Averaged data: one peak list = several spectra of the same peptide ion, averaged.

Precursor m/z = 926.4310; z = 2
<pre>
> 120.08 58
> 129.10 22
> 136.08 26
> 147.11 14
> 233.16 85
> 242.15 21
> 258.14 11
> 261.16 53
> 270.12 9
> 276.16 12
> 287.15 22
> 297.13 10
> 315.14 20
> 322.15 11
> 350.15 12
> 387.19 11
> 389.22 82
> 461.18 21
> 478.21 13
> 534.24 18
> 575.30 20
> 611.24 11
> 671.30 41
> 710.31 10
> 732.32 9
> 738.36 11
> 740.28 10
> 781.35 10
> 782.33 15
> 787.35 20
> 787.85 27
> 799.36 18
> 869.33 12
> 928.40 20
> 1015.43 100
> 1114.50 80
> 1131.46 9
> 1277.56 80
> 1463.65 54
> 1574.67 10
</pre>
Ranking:
  FLQWYVSEQHEEEK (99%)
Backbone bonds with an ion: 11 of 13
Source protein: Bacterial non-heme ferritin (ftnA, P0A998)
Residues: 119-132
Protein's organism: Escherichia coli
Order not shown by the fragments: F1-L2
Interpreted peaks:
imm F 120.08
y1-H2O 129.10
imm Y 136.08
y1 147.11
a2 233.16
int LQ 242.15
y2-H2O 258.14
b2 261.16
y2 276.16
int QW-CO 287.15
int QW 315.14
int WY-CO 322.15
int WY 350.15
y3-H2O 387.19
b3 389.22
int QWY 478.21
y4 534.24
b4 575.30
y5 671.30
y11++ 732.32
b5 738.36
y6-H2O 781.35
y6-NH3 782.33
y12-H2O++ 787.35
y12-NH3++ 787.85
y6 799.36
y7 928.40
y8 1015.43
y9 1114.50
y10 1277.56
y11 1463.65
y12-NH3 1574.67

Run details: The analysed material came from Escherichia coli. Tandem mass spectra were obtained by HCD.